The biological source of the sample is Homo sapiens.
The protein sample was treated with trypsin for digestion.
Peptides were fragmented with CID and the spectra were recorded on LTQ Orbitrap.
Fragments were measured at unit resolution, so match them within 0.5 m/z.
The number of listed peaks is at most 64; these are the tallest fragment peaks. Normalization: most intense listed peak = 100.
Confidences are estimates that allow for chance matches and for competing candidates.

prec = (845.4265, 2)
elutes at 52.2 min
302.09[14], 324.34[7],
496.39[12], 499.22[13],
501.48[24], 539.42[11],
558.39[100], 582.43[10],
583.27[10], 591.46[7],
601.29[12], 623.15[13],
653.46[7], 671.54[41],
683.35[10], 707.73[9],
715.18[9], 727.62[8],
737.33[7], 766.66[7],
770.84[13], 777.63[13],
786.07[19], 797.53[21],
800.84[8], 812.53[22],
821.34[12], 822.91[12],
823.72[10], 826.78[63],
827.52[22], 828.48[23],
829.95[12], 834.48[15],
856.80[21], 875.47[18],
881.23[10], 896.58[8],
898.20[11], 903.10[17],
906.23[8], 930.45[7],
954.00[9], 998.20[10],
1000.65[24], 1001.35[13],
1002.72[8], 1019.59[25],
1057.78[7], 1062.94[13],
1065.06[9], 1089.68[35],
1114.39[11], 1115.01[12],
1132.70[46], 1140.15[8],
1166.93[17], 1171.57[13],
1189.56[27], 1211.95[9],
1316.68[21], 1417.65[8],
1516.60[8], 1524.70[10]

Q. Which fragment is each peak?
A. y4 at 501.48, y5 at 558.39, y6 at 671.54, y9 at 1002.72, y10 at 1089.68, y12 at 1316.68, y13 at 1417.65, b6 at 601.29, b10 at 1019.59, b11 at 1132.70, b12 at 1189.56, y6-H2O at 653.46, b12-H2O or y11-NH3 at 1171.57

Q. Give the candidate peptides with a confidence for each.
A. {"NSATQVSTMVLGPEQK": "99%"}

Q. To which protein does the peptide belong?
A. Isoform 3 of Natural resistance-associated macrophage protein 2 (SLC11A2, P49281-3), residues 22 to 37.

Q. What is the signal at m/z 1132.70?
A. The annotation at m/z 1132.70 is b11, which stands for the first 11 residues (NSATQVSTMVL), charge 1+.

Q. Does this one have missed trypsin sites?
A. The peptide contains none.

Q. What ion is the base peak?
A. The peak at m/z 558.39 is y5: the last 5 residues (GPEQK), charge 1+.